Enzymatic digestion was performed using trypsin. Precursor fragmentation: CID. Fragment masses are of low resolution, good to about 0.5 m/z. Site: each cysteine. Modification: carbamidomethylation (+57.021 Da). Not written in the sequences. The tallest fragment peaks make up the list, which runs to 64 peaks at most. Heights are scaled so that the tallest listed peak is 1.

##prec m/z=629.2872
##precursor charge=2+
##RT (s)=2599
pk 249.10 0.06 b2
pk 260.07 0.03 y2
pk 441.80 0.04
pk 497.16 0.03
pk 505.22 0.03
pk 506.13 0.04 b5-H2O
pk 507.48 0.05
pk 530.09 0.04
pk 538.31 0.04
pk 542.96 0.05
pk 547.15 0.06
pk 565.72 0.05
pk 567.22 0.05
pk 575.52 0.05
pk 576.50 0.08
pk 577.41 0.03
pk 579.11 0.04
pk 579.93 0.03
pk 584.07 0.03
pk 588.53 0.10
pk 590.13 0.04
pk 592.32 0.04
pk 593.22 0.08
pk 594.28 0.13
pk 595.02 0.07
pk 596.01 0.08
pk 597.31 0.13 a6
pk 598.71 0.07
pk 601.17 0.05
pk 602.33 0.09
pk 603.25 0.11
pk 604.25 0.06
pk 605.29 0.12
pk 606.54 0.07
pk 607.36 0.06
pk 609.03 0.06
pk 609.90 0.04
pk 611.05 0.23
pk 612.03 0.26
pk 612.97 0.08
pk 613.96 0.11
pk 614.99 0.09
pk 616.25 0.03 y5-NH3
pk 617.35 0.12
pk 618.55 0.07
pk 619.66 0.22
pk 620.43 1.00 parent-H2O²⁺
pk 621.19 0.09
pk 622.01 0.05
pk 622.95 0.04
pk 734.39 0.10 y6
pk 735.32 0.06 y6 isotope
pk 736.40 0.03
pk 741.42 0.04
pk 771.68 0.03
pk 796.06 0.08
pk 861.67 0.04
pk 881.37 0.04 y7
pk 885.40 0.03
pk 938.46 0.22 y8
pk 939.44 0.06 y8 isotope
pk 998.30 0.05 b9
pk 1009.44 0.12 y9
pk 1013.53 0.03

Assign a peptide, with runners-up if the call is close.
M(+15.99)TAGFTEEDLK
Posterior probability: 0.98